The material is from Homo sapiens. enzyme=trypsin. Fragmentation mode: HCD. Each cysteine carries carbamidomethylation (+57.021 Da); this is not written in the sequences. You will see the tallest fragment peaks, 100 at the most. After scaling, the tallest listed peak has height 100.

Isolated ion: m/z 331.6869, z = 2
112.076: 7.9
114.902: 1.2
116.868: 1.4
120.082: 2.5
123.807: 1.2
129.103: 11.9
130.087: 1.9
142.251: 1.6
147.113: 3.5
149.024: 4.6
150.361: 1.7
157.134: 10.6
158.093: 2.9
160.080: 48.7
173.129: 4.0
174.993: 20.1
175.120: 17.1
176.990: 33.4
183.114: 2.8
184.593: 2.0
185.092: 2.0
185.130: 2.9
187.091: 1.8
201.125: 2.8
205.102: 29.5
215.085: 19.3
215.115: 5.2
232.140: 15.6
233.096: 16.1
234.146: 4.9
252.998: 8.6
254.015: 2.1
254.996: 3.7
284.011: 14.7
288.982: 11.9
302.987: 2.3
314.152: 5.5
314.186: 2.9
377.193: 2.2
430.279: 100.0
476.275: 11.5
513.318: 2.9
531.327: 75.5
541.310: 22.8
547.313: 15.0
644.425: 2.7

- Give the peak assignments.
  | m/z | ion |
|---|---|
| 175.120 | y1 +R |
| 232.140 | y2 +G |
| 430.279 | y4 +VV |
| 531.327 | y5 +T |
| 233.096 | b2 +MT |
| 158.093 | y1-17 |
| 215.115 | y2-17 |
| 314.186 | y3-17 |
| 513.318 | y5-18 |
| 215.085 | b2-18 |
| 314.152 | b3-18 |
| 205.102 | a2 |
| 173.129 | TV-28 internal |
| 183.114 | TV-18 internal |
| 201.125 | TV internal |

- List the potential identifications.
  MTVVGR (95%)